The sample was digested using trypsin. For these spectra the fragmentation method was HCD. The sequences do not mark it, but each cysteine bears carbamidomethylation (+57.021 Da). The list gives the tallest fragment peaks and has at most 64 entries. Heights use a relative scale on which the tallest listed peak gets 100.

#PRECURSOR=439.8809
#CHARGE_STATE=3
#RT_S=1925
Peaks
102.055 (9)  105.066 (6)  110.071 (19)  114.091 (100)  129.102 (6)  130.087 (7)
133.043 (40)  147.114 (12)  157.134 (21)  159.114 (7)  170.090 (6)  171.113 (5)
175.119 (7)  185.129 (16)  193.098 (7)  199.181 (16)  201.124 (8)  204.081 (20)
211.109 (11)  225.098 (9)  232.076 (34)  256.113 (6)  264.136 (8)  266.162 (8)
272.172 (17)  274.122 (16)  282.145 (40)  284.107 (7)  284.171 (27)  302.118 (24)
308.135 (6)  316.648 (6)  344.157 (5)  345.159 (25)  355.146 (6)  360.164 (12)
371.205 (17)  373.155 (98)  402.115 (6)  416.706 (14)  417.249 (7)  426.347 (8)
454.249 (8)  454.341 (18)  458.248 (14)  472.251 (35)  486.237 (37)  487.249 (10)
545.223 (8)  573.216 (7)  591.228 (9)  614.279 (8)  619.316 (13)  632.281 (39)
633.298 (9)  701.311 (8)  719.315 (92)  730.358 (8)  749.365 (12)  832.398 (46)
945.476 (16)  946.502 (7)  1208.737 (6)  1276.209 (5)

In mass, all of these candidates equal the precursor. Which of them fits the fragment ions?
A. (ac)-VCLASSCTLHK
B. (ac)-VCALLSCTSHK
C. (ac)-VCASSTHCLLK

Choice B, (ac)-VCALLSCTSHK.

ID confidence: very strong
Matched peaks: 110.071 -> immonium H; 114.091 -> a1; 129.102 -> y1-H2O; 130.087 -> y1-NH3; 133.043 -> immonium C(cam); 147.114 -> y1; 157.134 -> internal AL-CO; 185.129 -> internal AL; 201.124 -> internal LS; 204.081 -> internal CA-CO; 225.098 -> internal SH; 232.076 -> internal CA; 266.162 -> y2-H2O; 274.122 -> a2; 284.107 -> b2-H2O; 284.171 -> y2; 302.118 -> b2; 308.135 -> y5-NH3^2; 316.648 -> y5^2; 345.159 -> a3; 355.146 -> b3-H2O; 360.164 -> y6^2; 371.205 -> y3; 373.155 -> b3; 416.706 -> y7^2; 454.249 -> y4-H2O; 458.248 -> a4; 472.251 -> y4; 486.237 -> b4; 614.279 -> y5-H2O; 632.281 -> y5; 701.311 -> y6-H2O; 719.315 -> y6; 832.398 -> y7; 945.476 -> y8